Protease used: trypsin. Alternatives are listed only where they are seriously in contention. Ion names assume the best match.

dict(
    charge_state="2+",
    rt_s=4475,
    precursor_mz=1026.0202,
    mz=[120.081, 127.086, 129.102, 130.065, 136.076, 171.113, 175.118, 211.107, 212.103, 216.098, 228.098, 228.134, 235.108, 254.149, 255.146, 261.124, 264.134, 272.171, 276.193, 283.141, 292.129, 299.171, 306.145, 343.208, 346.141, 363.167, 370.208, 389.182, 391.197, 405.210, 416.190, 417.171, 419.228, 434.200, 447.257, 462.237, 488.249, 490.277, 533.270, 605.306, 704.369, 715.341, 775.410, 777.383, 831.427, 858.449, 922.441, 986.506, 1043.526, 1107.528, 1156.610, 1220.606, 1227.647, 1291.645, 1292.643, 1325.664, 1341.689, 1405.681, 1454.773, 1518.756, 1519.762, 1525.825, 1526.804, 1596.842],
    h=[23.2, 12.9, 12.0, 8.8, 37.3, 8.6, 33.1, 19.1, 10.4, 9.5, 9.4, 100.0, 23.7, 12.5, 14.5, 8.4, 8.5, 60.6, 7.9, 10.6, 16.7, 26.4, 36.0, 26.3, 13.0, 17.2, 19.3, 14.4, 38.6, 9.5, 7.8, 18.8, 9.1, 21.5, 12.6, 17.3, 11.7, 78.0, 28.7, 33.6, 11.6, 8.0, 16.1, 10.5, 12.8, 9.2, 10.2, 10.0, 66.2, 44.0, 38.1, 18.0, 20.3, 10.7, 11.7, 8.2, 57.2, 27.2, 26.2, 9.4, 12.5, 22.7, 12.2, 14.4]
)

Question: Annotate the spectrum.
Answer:
120.081 imm F
136.076 imm Y
171.113 int IG
175.118 y1
211.107 b2-NH3
228.134 b2
235.108 int YA
255.146 y2-NH3
264.134 int QY-CO
272.171 y2
292.129 int QY
299.171 int AIN
306.145 int YAA
343.208 y3
363.167 int QYA
370.208 int AAIN
391.197 b3
419.228 int YAAI
434.200 int QYAA
462.237 b4
490.277 y4
533.270 b5
605.306 y5
704.369 y6
775.410 y7
831.427 b8
858.449 y8-CH4SO
922.441 y8
986.506 y9-CH4SO
1043.526 y10-CH4SO
1107.528 y10
1156.610 y11-CH4SO
1220.606 y11
1227.647 y12-CH4SO
1291.645 y12
1292.643 y12 M+1
1341.689 y13-CH4SO
1405.681 y13
1454.773 y14-CH4SO
1518.756 y14
1519.762 y14 M+1
1596.842 y16-CH4SO

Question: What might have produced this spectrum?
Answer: VQYAAINAIGQM(ox)AVDFAPR
Estimated probability: 99%

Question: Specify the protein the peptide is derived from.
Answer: Importin N-terminal domain-containing protein (PTSG_10377, F2UR49, Salpingoeca rosetta), residues 436 to 454.

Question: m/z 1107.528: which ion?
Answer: Ion y10 is the peak at m/z 1107.528: the last 10 residues (GQMAVDFAPR), charge 1+.

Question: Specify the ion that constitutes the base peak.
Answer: What appears at m/z 228.134 is b2, namely the first 2 residues (VQ), charge 1+.

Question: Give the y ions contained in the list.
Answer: y1, y2, y3, y4, y5, y6, y7, y8, y10, y11, y12, y13 and y14.